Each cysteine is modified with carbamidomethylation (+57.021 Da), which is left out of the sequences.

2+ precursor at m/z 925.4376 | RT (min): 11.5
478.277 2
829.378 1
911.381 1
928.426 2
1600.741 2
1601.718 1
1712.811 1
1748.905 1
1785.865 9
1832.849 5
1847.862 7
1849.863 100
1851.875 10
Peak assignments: 478.277 b_4 | 829.378 b_14-H2O++ | 1712.811 y_14 | 1849.863 parent
Likeliest peptide: HLNLAENSSYM[Oxidation]HVYR
Confidence in the match: 0.60
Measured neutral mass: 1848.861 Da

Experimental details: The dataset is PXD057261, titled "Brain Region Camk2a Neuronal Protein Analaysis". The sample was sourced from Mus musculus. Experimental condition: extract: BONCAT-labelled protein enrichment (DBCO beads). The protease used was trypsin. Tandem mass spectra were obtained on timsTOF Pro.